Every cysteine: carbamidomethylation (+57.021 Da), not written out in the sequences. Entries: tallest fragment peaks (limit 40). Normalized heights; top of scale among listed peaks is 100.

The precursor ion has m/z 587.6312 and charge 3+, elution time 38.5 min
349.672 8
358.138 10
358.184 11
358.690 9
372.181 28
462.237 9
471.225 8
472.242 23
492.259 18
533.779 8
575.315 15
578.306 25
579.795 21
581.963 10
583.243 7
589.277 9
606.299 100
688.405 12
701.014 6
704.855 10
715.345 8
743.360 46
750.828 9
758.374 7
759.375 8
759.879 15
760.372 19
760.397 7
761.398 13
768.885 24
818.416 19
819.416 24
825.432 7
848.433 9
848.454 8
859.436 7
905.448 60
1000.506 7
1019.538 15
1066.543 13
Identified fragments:
462.237	y4
575.315	y5
761.398	y6
818.416	y7
905.448	y8
578.306	y10^2+
492.259	b4
606.299	b5
743.360	b6
372.181	b6^2+
472.242	b8^2+
1000.506	b9
758.374	b13^2+
589.277	b5-NH3
581.963	precursor-NH3^3+
Candidates, best first:
- RATYNHLSGWLTDAR | 0.99
Elemental formula: C77H117N25O23 | Calculated mass: 1759.8754 Da | Mass error: -2.1 ppm | Backbone bonds with an ion: 9 of 14 | Stretches of unproven order: R1-Y4, T12-D13, A14-R15

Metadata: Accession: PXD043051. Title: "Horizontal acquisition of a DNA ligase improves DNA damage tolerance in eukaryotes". The analysed material came from Adineta vaga. The sample: material: whole animal soluble protein extract. Digestion: trypsin. Instrument: timsTOF Pro.